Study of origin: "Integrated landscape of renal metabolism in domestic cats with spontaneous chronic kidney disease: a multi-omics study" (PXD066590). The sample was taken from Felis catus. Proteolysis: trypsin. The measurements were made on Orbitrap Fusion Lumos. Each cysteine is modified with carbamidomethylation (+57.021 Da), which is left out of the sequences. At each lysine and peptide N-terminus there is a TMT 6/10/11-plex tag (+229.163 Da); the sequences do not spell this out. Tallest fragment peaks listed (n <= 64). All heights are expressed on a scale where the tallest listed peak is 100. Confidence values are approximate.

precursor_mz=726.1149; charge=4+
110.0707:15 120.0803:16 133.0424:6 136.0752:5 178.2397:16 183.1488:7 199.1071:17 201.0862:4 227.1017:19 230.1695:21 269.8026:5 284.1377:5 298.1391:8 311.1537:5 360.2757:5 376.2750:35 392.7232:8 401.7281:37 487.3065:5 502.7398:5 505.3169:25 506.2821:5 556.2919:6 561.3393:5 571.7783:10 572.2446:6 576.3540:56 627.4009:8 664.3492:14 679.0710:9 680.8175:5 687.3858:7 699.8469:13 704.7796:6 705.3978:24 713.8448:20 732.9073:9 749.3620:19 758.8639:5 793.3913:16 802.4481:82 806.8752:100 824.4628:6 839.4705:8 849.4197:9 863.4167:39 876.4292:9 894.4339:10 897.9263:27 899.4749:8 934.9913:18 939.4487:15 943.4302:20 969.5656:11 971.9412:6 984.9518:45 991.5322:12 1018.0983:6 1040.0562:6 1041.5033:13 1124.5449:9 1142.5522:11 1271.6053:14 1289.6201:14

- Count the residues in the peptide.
  21 residues long.

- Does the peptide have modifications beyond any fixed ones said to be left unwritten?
  The answer is no.

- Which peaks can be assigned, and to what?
    110.0707 immonium H
  120.0803 immonium F
  133.0424 immonium C(cam)
  199.1071 int PE-28
  201.0862 int AE
  227.1017 int PE
  230.1695 cleaved tag
  298.1391 int PEA
  376.2750 y1
  392.7232 y5-18^2
  401.7281 y5^2
  487.3065 y2-18
  505.3169 y2
  506.2821 b2
  576.3540 y3
  664.3492 b4
  687.3858 y4-18
  705.3978 y4
  713.8448 b10^2
  749.3620 b11^2
  793.3913 b5
  802.4481 y5
  806.8752 b12^2
  863.4167 b13^2
  876.4292 b6-18
  894.4339 b6
  943.4302 b14^2
  984.9518 b15-18^2
  1041.5033 b7
  1124.5449 b8-18
  1142.5522 b8
  1271.6053 b9-18
  1289.6201 b9

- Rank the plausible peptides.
  EFSAETFTFHADLCTLPEAEK [0.99]